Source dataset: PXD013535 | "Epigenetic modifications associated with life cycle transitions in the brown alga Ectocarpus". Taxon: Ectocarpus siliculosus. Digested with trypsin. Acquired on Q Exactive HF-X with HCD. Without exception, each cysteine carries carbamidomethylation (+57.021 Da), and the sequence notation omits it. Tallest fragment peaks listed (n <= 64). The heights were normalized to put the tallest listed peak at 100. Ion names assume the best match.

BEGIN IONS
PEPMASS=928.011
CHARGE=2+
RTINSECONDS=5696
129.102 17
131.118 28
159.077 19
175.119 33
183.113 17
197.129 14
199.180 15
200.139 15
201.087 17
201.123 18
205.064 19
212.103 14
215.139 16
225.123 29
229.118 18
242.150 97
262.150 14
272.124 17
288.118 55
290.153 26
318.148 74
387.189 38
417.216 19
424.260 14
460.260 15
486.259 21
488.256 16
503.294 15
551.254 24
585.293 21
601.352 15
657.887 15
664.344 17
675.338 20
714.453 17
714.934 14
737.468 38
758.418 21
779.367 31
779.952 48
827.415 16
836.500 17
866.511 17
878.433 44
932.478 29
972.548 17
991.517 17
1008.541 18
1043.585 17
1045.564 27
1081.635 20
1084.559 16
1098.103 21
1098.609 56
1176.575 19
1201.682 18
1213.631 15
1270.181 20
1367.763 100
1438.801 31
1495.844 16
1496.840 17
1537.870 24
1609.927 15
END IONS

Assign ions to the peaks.
175.119 y1 +R, 503.294 y5, 675.338 y7 +GD, 972.548 y10 +ALI, 1043.585 y11 +A, 1367.763 y14 +PNL, 1438.801 y15 +A, 1537.870 y16 +V, 205.064 b2 +M[Oxidation]G, 318.148 b3 +I, 417.216 b4 +V, 488.256 b5 +A, 290.153 a3, 460.260 a5, 387.189 int. IGDT

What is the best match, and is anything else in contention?
M[Oxidation]GIVAPNLAALIGDTVGAR
How sure: very strong
Also possible: n/a

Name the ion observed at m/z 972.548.
The ion y10 accounts for m/z 972.548: the last 10 residues (ALIGDTVGAR), charge 1+.

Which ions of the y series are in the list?
y1, y5, y7, y10, y11, y14, y15 and y16.

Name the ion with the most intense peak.
The identity of the m/z 1367.763 peak is y14: the last 14 residues (PNLAALIGDTVGAR), charge 1+.